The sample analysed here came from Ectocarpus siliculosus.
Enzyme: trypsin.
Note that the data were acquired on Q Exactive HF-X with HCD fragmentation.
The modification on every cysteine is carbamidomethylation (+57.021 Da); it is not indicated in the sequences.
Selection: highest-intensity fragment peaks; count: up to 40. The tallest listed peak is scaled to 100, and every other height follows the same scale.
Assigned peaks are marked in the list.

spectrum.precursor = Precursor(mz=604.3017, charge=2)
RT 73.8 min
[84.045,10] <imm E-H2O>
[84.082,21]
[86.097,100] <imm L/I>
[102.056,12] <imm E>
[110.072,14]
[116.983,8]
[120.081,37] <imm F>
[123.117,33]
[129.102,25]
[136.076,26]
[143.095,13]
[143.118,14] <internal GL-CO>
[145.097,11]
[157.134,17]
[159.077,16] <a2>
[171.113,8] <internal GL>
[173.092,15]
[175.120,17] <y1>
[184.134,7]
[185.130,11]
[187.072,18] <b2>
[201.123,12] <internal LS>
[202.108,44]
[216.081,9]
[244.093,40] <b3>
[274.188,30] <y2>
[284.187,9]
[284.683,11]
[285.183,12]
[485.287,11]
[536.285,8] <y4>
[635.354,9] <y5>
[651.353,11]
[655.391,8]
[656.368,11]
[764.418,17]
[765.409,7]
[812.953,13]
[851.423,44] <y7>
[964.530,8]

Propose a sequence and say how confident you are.
DAGLSEVFDVR (0.99)

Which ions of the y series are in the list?
y1, y2, y4, y5 and y7.

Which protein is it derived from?
RHD3c, RHD3/Sey1 family GTPase involved in the ER-to-Golgi traffic (RHD3c, D8LCC3), residues 226 to 236.

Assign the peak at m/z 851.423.
m/z: 851.423 | Ion: y7 | Description: the last 7 residues (SEVFDVR), charge 1+

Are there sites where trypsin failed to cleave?
No, none.